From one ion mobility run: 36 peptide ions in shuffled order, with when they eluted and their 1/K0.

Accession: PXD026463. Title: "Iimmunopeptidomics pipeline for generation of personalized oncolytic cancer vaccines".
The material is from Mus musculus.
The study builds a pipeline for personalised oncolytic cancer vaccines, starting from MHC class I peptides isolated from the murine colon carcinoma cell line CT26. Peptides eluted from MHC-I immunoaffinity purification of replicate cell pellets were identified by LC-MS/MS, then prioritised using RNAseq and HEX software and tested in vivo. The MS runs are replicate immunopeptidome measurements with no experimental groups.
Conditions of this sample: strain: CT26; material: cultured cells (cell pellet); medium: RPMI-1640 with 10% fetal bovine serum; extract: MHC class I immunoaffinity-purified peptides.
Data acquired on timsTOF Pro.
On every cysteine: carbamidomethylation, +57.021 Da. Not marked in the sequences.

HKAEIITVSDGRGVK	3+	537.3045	10.1	0.873
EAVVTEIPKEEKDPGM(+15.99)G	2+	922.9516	15.6	1.142
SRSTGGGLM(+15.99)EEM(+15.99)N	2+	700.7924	8.5	0.959
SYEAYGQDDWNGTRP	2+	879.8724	16.7	1.090
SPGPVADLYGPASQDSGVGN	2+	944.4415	22.1	1.130
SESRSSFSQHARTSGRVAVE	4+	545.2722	9.6	0.848
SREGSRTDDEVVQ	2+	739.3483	3.7	0.980
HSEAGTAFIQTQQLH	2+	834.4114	15.2	1.082
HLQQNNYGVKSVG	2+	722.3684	10.6	1.024
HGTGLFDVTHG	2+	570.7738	15.5	0.904
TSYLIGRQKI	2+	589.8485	13.8	0.973
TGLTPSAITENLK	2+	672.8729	20.2	0.984
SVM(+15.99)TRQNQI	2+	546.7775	8.2	0.865
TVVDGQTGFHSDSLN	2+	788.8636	16.7	1.028
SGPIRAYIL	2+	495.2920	20.5	0.831
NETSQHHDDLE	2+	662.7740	11.3	0.959
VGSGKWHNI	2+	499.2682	10.3	0.865
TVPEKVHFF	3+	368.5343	17.6	0.744
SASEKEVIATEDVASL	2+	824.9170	20.3	1.081
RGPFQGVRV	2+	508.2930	13.1	0.866
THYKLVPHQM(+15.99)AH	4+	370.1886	3.3	0.738
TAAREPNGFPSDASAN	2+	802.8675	13.3	1.069
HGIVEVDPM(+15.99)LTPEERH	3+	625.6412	16.0	0.913
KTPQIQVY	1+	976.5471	16.5	0.946
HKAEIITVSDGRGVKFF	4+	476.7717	19.7	0.845
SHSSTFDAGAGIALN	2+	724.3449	19.4	1.005
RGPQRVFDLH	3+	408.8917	11.5	0.789
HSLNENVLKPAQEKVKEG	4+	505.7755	12.1	0.883
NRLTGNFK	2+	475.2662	6.0	0.830
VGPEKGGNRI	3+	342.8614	2.2	0.703
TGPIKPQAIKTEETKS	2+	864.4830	10.4	1.130
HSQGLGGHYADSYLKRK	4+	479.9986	10.5	0.823
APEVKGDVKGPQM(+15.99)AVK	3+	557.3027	10.8	0.894
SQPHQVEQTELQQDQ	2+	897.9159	11.8	1.121
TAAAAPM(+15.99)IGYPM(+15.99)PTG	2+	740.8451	19.8	1.017
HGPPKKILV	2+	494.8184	9.3	0.898